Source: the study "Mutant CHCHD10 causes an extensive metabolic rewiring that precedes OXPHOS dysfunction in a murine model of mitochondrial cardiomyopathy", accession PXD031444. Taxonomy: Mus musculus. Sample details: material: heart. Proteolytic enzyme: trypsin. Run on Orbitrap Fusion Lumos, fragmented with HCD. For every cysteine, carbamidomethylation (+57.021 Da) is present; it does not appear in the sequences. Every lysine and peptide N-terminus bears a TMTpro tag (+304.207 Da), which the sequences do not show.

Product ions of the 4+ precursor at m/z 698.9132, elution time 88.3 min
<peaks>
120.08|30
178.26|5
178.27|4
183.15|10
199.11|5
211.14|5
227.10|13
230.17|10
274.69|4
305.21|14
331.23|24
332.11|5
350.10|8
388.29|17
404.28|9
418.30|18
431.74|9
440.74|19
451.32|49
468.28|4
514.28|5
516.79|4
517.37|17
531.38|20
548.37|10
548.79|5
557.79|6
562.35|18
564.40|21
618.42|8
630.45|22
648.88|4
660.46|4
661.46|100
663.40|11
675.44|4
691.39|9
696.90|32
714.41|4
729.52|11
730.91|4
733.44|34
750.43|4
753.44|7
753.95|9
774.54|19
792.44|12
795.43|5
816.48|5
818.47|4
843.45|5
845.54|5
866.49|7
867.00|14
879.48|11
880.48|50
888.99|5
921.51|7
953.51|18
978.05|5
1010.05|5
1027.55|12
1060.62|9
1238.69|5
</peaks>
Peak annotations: 120.08: imm F | 183.15: int. LP-CO | 211.14: int. LP | 305.21: cleaved tag | 331.23: y3^2+ | 350.10: int. SDM(+15.99) | 418.30: b1 | 451.32: y1 | 531.38: b2 | 562.35: int. EK | 564.40: y2 | 618.42: b3 | 661.46: y3 | 663.40: int. TEK | 675.44: int. KEI | 691.39: int. EKE | 733.44: b4 | 750.43: int. STEK | 774.54: y4 | 792.44: int. TEKE | 816.48: b5-CH4SO | 880.48: b5 | 888.99: b10^2+ | 953.51: b11^2+ | 1010.05: b12^2+ | 1027.55: b6
Peptide call: ILSDM(+15.99)FSTEKEILPLK
Confidence: near certain, 99%
Close rivals: none in contention
Mods: oxidation on M5
Elemental formula: C109[13C]21H217N21[15N]6O36S
Error: +0.4 ppm
Bond coverage: 12 of 15
Protein: Carboxylesterase 1C (Ces1c, P23953)
Protein's organism: Mus musculus
Observed mass: 2791.624 Da
Order not shown by the fragments: S7-K10
Another precursor seems to contribute: VLIVSEDPELPYMRPPLSK/4 at m/z 698.66, with 517.37: b2 | 630.45: b3 | 729.52: b4 | 845.54: y5 | 1060.62: b7